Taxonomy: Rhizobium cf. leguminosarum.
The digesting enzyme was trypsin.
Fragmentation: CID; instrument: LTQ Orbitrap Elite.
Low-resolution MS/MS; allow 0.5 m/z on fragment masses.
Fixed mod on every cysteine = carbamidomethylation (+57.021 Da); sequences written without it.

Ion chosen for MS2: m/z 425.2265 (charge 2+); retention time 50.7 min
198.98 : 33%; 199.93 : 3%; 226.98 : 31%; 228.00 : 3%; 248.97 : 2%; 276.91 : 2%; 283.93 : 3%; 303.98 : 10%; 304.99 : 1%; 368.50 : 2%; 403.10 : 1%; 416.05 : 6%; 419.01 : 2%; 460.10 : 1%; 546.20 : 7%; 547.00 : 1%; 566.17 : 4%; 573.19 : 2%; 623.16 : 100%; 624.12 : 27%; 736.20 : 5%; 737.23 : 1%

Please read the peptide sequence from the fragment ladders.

The uncharged mass of the precursor at m/z 425.2265 (2+) is 848.438 Da.

y ions, from the C-terminus, starting at water plus a proton (19.018):
y2 303.98: +284.96 = tentatively E + R, or V + W, order unknown
y3 419.01: +115.03 = D
y4 566.17: +147.16 = F
y5 623.16: +56.99 = G
y6 736.20: +113.04 = L/I
Last y ion to MH+: 113.25 = L/I

b series (read from the N-terminus; start 1.007, a proton):
b2 226.98: +225.97 = tentatively E + P, or L/I + L/I, order unknown
b? 546.20: +319.22 = tentatively R + Y, order unknown
From the end of the b ladder to the whole peptide (MH+, less water): 285.24 = tentatively E + R, or V + W, order unknown

Together the steps give LLGFD{284.96}, with each open stretch written as its mass. Leu and Ile weigh the same, so both are written L.

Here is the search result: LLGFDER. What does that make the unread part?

ER weighs 285.144, for the gap of 284.96.
The whole peptide comes to 848.439 Da, against 848.438 measured.

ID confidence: almost certain, 99%
Assignments: 198.98: a2; 226.98: b2; 303.98: y2; 416.05: p-H2O^2+; 419.01: y3; 546.20: b5; 547.00: b5 isotope; 566.17: y4; 623.16: y5; 624.12: y5 isotope; 736.20: y6; 737.23: y6 isotope